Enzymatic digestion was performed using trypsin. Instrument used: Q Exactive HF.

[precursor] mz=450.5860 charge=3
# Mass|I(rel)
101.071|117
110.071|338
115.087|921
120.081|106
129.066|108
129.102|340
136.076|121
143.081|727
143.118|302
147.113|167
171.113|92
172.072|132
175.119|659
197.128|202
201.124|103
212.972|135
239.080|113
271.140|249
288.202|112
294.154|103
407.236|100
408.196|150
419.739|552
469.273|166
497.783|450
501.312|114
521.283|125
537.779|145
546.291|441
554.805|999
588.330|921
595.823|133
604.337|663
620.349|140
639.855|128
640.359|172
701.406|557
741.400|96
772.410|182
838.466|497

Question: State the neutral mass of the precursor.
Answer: 1348.736 Da [(m/z − 1.00728) × 3].

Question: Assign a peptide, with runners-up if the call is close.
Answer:
1. AAVNGVHLHYLR | confident

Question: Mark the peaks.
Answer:
y1	175.119
y2	288.202
y4	588.330
y5	701.406
y6	838.466
y6++	419.739
y7++	469.273
y8++	497.783
y9++	554.805
y10++	604.337
y11++	639.855
b2	143.081
y9-NH3++	546.291
y10-NH3++	595.823
a2	115.087
AV-CO internal	143.118
AV internal	171.113
NG internal	172.072
VNG internal	271.140
GVH internal	294.154
NGVH internal	408.196
immonium H	110.071
immonium Y	136.076
y11++ iso1	640.359

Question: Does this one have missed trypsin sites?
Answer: Zero missed sites.

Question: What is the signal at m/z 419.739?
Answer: The ion y6++ gives the peak at m/z 419.739; it corresponds to the last 6 residues (HLHYLR), charge 2+.

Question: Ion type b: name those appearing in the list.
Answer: b2.